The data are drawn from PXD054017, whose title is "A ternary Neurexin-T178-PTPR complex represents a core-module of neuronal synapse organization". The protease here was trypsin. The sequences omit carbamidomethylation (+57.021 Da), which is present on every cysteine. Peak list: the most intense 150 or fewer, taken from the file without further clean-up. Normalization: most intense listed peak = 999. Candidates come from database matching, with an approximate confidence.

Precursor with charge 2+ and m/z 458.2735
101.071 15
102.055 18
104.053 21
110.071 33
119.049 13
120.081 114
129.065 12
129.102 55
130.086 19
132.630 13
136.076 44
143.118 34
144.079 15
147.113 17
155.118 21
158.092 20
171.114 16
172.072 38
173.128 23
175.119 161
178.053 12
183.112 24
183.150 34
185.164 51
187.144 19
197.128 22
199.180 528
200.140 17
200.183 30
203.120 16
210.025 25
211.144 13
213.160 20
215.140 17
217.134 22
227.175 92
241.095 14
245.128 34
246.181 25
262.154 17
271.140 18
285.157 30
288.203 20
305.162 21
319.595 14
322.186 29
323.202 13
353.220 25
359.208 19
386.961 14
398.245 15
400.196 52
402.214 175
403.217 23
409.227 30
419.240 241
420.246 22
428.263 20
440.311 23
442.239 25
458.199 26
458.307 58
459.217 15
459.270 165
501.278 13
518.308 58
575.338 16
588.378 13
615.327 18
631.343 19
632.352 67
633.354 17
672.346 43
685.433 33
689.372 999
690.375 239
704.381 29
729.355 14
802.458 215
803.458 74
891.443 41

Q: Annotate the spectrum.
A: 689.37 = y6; 199.18 = a2; 419.24 = y3; 690.38 = y6 M+1; 802.46 = y7; 402.21 = y3-NH3; 175.12 = y1; 120.08 = imm(F); 227.18 = b2; 803.46 = y7 M+1; 632.35 = y5; 518.31 = y4; 672.35 = y6-NH3; 172.07 = GN internal; 143.12 = LG-CO internal; 245.13 = PF internal; 285.16 = LGN internal; 200.18 = a2 M+1; 322.19 = y2; 403.22 = y3-NH3 M+1; 217.13 = PF-CO internal; 197.13 = VP internal; 420.25 = y3 M+1; 305.16 = y2-NH3; 158.09 = y1-NH3; 271.14 = GNV internal; 615.33 = y5-NH3; 633.35 = y5 M+1; 171.11 = LG internal; 501.28 = y4-NH3

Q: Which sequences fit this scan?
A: {"LLGNVPFR": "confident, 99%"}

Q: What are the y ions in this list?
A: y1, y2, y3, y4, y5, y6 and y7.

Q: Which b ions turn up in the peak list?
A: b2.

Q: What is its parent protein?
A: Protocadherin-19 (Pcdh19, Q80TF3, Mus musculus), residues 388 to 395 (not unique: other genes encoding it, 1).

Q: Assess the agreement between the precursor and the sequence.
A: By calculation the m/z is 458.2742, which means an error of -1.5 ppm.